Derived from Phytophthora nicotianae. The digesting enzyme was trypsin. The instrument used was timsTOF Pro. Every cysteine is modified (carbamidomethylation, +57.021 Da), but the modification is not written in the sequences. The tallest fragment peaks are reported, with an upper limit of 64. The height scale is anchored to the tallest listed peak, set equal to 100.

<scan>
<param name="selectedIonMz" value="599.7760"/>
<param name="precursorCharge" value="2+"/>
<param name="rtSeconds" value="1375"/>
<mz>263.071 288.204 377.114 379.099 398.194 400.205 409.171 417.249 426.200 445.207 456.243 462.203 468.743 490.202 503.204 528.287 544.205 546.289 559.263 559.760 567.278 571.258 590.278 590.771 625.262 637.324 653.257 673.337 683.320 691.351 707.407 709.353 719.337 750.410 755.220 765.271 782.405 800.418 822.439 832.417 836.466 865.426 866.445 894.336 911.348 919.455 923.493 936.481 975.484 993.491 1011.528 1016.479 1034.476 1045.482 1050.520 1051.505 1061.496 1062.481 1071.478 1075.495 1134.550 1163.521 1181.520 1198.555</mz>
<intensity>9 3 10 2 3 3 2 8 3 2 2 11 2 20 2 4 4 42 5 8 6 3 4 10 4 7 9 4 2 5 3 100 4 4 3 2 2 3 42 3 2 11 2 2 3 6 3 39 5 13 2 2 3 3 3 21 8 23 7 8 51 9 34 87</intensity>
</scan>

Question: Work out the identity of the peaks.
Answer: 288.204 -> y2 +LR, 417.249 -> y3 +E, 546.289 -> y4 +E, 709.353 -> y5 +Y, 822.439 -> y6 +L, 936.481 -> y7 +N, 468.743 -> y7++, 1051.505 -> y8 +D, 263.071 -> b2 +M(ox)D, 377.114 -> b3 +N, 490.202 -> b4 +L, 653.257 -> b5 +Y, 911.348 -> b7 +EE, 691.351 -> y5-H2O, 919.455 -> y7-NH3, 1034.476 -> y8-NH3, 426.200 -> b4-CH4SO, 765.271 -> b6-NH3, 462.203 -> a4, 590.771 -> precursor-H2O++

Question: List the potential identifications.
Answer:
* M(ox)DNLYEELR | very strong

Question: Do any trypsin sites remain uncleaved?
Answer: The peptide contains none.

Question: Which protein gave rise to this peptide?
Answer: AP-2 complex subunit alpha (AM588_10003285, W2JM12), residues 575 to 583; the same sequence is also encoded elsewhere (other genes: 1).

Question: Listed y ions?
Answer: y2, y3, y4, y5, y6, y7 and y8.